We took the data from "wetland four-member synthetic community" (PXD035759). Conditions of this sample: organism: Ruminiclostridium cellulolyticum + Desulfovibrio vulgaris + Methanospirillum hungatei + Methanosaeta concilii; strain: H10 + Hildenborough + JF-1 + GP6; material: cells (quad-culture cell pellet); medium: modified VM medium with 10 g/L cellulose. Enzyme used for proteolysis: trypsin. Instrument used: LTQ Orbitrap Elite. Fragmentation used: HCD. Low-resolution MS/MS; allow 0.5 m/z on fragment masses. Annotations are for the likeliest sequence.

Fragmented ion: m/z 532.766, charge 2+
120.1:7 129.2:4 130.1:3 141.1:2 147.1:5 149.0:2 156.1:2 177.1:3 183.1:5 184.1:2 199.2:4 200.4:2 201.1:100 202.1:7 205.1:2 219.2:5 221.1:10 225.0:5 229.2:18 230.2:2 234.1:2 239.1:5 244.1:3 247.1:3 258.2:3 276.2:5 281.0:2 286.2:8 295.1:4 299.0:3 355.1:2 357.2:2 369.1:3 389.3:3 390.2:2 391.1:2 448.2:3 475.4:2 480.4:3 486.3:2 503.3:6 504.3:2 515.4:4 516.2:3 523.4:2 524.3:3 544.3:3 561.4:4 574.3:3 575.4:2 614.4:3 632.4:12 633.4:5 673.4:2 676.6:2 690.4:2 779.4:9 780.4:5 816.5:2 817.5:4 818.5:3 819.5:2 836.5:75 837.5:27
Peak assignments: 147.1 -> y1 +K, 276.2 -> y2 +E, 389.3 -> y3 +I, 503.3 -> y4 +N, 632.4 -> y5 +E, 779.4 -> y6 +F, 836.5 -> y7 +G, 229.2 -> b2 +DL, 286.2 -> b3 +G, 129.2 -> y1-H2O, 486.3 -> y4-NH3, 614.4 -> y5-H2O, 544.3 -> b5-H2O, 201.1 -> a2, 120.1 -> immonium F, 504.3 -> y4 iso1, 633.4 -> y5 iso1, 780.4 -> y6 iso1, 837.5 -> y7 iso1
Leading candidate: DLGFENIEK 99%
Mods: none | Monoisotopic mass: 1063.5186 Da | Precursor neutral mass: 1063.517 Da | Order taken from the database: D1-L2